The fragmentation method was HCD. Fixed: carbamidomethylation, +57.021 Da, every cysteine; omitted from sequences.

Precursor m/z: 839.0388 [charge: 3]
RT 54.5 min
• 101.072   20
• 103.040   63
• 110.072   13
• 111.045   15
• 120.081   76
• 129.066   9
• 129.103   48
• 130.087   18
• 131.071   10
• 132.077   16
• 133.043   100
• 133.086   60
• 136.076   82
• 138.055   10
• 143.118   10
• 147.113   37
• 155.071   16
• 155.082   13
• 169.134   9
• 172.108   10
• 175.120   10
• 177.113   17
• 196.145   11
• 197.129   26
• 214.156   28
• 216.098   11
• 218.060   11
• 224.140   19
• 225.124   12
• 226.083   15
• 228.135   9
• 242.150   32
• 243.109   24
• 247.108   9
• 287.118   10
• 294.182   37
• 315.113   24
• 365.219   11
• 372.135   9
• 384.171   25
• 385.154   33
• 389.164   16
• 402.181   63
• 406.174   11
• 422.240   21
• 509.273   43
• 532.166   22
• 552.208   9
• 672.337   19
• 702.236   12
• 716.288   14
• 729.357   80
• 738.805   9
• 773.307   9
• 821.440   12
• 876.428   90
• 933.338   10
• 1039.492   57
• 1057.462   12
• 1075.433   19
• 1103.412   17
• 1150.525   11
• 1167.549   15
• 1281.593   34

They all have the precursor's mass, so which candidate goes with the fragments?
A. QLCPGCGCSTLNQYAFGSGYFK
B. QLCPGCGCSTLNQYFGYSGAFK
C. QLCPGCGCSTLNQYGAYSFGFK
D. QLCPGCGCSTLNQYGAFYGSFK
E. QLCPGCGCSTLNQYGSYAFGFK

Option B. b and y ions with a match: 12 for A, 17 for B, 12 for C, 12 for D and 12 for E.

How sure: very strong
Peak labels: 101.072 = a1, 120.081 = immonium F, 129.066 = internal-GA, 129.103 = y1-H2O, 130.087 = y1-NH3, 133.043 = immonium C(cam), 136.076 = immonium Y, 147.113 = y1, 155.082 = internal-PG, 214.156 = a2, 216.098 = internal-SGA, 218.060 = internal-GC, 224.140 = b2-H2O, 225.124 = b2-NH3, 228.135 = internal-LN, 242.150 = b2, 243.109 = internal-NQ, 294.182 = y2, 315.113 = internal-CPG, 365.219 = y3, 372.135 = internal-PGCG, 384.171 = b3-H2O, 385.154 = b3-NH3, 402.181 = b3, 406.174 = internal-NQY, 422.240 = y4, 509.273 = y5, 532.166 = internal-PGCGC, 672.337 = y6, 716.288 = b6, 729.357 = y7, 773.307 = b7, 876.428 = y8, 933.338 = b8, 1039.492 = y9, 1057.462 = y19(2+), 1103.412 = b10-H2O, 1150.525 = y10-NH3, 1167.549 = y10, 1281.593 = y11